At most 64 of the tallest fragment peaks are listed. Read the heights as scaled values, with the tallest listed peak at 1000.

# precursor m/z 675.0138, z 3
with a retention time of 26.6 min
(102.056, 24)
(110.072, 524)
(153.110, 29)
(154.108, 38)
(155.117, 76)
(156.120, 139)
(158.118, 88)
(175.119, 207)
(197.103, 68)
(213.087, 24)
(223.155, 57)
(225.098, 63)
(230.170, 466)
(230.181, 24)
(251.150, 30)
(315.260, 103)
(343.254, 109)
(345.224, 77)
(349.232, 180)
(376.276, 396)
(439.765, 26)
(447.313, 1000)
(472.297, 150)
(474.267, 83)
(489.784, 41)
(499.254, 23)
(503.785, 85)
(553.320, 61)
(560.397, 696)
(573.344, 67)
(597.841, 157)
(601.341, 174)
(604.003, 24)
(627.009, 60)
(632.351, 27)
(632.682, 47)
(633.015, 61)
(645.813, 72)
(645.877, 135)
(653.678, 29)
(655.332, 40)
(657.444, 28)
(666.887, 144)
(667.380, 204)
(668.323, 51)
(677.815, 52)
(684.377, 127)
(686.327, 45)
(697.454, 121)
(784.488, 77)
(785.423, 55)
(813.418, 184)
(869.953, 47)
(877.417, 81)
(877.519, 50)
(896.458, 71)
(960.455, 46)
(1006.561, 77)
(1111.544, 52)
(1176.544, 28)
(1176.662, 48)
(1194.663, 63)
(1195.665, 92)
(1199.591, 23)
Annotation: y2 (447.31); y3 (560.40); immonium H (110.07); tag ion (230.17); y1 (376.28); b5-CH4SO (813.42); y4²⁺ (349.23); b3 (601.34); b2 (472.30); b4-CH4SO (684.38); y4 (697.45); b1 (343.25); a1 (315.26); b5 (877.42); y5 (784.49); internal SH-CO (197.10); a3 (573.34); internal SH (225.10); internal HL-CO (223.16); b6-CH4SO (960.46); internal HL (251.15); prec-CH4SO³⁺ (653.68); immonium E (102.06)
Interpretation: [+229.1629]-IEEM[+15.9949]EM[+15.9949]TNSHLAK[+229.1629]
Reliability: 0.99
Also possible: -
Modified residues: a TMT 6/10/11-plex tag on the N-terminus, oxidation on M4, oxidation on M6 and a TMT 6/10/11-plex tag on K13 | Chemical formula: C79[13C]8H145N19[15N]2O29S2 | Error: +1.4 ppm | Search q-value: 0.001 | Protein: Leucine-rich repeat flightless-interacting protein 2 (Lrrfip2, Q91WK0)

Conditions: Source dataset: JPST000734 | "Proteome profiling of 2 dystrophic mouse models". The sample was taken from Mus musculus. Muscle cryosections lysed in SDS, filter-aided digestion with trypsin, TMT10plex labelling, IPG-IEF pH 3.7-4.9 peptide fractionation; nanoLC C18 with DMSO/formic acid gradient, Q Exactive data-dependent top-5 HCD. Sample details: strain: C57BL/6 background; material: tibialis anterior muscle; health: mixed: healthy and Duchenne muscular dystrophy models; multiplexed genotypes: wild type, mdx, mdx52 (3 mice each); fraction: IEF fraction 69. Peptides were produced with trypsin as the protease. Instrument: Q Exactive (fragmentation by HCD).